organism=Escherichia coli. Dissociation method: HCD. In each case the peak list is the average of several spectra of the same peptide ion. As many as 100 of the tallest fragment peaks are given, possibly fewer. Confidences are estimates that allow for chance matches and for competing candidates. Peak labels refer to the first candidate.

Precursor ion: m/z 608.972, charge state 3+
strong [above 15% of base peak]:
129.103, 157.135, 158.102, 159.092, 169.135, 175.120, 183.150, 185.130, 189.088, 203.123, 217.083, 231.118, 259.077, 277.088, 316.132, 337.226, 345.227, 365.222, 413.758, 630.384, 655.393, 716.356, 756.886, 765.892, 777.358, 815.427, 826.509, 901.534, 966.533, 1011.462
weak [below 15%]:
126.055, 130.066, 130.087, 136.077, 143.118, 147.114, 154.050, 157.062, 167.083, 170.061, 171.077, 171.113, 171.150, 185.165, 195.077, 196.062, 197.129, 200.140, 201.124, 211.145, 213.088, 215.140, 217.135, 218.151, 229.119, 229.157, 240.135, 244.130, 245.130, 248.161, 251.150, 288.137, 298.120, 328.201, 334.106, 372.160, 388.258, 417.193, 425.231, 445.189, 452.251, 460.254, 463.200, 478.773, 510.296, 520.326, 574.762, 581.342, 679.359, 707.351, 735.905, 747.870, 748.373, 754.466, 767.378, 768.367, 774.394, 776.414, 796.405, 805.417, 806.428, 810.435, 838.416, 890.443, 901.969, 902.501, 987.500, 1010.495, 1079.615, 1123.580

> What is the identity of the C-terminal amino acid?
The residue is lysine (K).

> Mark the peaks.
* 147.11 = y1 +K
* 248.16 = y2 +T
* 452.25 = y4 +GF
* 767.38 = y6 +WE
* 838.42 = y7 +A
* 1010.50 = y9 +AT
* 1123.58 = y10 +L
* 748.37 = y13++ +N(deam)EK
* 217.08 = b2 +SE
* 445.19 = b4 +LN(deam)
* 815.43 = b7 +EKL
* 987.50 = b9 +AT
* 129.10 = y1-H2O
* 130.09 = y1-NH3
* 796.41 = y14-NH3++
* 707.35 = b13-NH3++
* 189.09 = a2
* 417.19 = a4
* 159.09 = imm W

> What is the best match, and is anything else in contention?
SELN(deam)EKLATAWEGFTK
Estimated probability: 99%

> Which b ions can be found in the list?
b2, b4, b7 and b9.

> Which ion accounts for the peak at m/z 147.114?
The peak at m/z 147.114 belongs to y1, i.e. the last residue (K), charge 1+.